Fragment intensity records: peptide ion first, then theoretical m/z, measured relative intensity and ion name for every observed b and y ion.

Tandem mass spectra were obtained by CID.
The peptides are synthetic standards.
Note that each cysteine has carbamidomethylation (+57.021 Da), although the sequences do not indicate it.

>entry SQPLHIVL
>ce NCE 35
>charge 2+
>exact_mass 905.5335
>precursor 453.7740
# m/z|height|annotation
132.102|0.02|y1
216.098|0.41|b2
231.170|0.02|y2
338.692|0.03|b6^2
346.229|0.05|y6^2
388.227|0.39|b7^2
426.235|0.02|b4
481.313|0.02|y4
563.294|0.02|b5
676.378|0.05|b6
691.450|1.00|y6
775.446|0.18|b7

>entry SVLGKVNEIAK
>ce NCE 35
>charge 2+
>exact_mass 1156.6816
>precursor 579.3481
# m/z|height|annotation
187.108|0.05|b2
218.150|0.06|y2
300.192|0.03|b3
331.234|0.06|y3
357.213|0.03|b4
401.245|0.06|y7^2
429.756|0.15|y8^2
460.277|0.02|y4
485.308|0.03|b5
486.298|1.00|y9^2
535.832|0.05|y10^2
574.320|0.02|y5
584.377|0.02|b6
673.388|0.29|y6
801.483|0.08|y7
827.462|0.07|b8
858.504|0.36|y8
940.546|0.05|b9
971.588|0.19|y9
1011.583|0.07|b10

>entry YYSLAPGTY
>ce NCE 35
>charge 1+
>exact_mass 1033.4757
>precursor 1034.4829
# m/z|height|annotation
437.203|1.00|y4
508.240|0.15|y5
527.250|0.02|b4
598.287|0.16|b5
621.324|0.02|y6
695.340|0.02|b6
708.356|0.03|y7
752.361|0.03|b7
853.409|0.23|b8

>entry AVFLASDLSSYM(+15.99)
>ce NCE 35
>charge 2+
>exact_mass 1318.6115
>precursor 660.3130
# m/z|height|annotation
318.181|0.12|b3
329.117|0.18|y2
416.149|0.24|y3
431.265|0.17|b4
502.302|0.47|b5
503.181|0.64|y4
589.334|0.36|b6
616.265|0.23|y5
704.361|0.16|b7
731.292|0.44|y6
817.445|0.67|b8
818.324|1.00|y7
889.361|0.34|y8
904.477|0.33|b9
991.509|0.09|b10
1002.445|0.16|y9
1149.513|0.04|y10
1154.573|0.28|b11

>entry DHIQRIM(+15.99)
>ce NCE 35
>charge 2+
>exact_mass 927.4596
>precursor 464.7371
# m/z|height|annotation
166.053|0.10|y1
253.093|0.98|b2
279.137|0.07|y2
325.672|0.07|b5^2
366.177|0.54|b3
382.214|0.12|b6^2
407.224|0.61|y6^2
435.238|0.22|y3
494.236|0.10|b4
563.297|0.88|y4
650.337|0.07|b5
676.381|1.00|y5
763.421|0.15|b6

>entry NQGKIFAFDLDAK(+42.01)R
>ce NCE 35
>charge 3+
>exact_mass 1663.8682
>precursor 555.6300
# m/z|height|annotation
173.116|0.03|y2^2
175.119|0.01|y1
208.634|0.02|y3^2
243.109|0.16|b2
266.148|0.01|y4^2
300.130|0.03|b3
322.690|0.11|y5^2
344.692|0.03|b6^2
345.224|0.15|y2
380.211|0.11|b7^2
416.262|0.38|y3
428.225|0.03|b4
453.745|0.32|b8^2
489.256|0.08|y8^2
511.259|0.65|b9^2
531.289|1.00|y4
541.309|0.06|b5
562.790|0.02|y9^2
567.801|0.18|b10^2
619.332|0.03|y10^2
625.314|0.32|b11^2
644.373|0.33|y5
660.833|0.09|b12^2
683.380|0.19|y11^2
688.378|0.06|b6
711.891|0.94|y12^2
745.886|0.04|b13^2
759.415|0.43|b7
775.920|0.02|y13^2
906.468|0.14|y7
977.505|0.01|y8
1021.510|0.12|b9